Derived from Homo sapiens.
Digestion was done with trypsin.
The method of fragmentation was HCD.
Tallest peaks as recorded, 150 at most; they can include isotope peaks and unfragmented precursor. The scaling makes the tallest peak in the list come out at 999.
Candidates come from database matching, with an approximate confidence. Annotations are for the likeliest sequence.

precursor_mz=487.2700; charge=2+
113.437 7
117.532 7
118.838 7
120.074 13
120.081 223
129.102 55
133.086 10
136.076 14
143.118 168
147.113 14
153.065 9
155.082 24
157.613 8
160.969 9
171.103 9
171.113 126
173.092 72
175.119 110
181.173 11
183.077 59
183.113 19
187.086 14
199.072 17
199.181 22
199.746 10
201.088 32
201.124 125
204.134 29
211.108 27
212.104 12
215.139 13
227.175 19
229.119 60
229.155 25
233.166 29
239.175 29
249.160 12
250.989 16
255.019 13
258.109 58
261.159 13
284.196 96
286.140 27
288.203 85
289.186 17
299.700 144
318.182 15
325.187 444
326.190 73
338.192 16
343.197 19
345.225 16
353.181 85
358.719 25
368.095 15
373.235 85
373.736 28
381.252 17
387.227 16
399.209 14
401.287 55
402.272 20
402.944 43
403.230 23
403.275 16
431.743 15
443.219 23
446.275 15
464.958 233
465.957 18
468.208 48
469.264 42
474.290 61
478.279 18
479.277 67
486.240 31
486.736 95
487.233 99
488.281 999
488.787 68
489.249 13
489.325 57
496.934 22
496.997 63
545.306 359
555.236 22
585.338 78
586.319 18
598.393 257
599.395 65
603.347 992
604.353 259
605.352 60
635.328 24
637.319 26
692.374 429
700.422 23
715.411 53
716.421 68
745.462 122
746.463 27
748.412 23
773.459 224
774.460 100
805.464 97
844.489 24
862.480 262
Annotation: 175.12 = y1, 288.20 = y2, 401.29 = y3, 603.35 = y5, 358.72 = y6^2, 773.46 = y7, 387.23 = y7^2, 844.49 = y8, 201.09 = b2, 258.11 = b3, 585.34 = y5-18, 586.32 = y5-17, 183.08 = b2-18, 353.18 = b4-18, 468.21 = b5-18, 173.09 = a2, 286.14 = int. GID, 604.35 = y5 iso1, 605.35 = y5 iso2, 774.46 = y7 iso1
Assignment: Q[Deamidated]AGIDSLLR
Match confidence: 99%
PTMs: deamidation on Q1; Chemical formula: C41H72N12O15; Cleavages seen: 7 of 8; Species: Homo sapiens; Measured neutral mass: 972.525 Da; Residues whose order the peaks leave open: D5-S6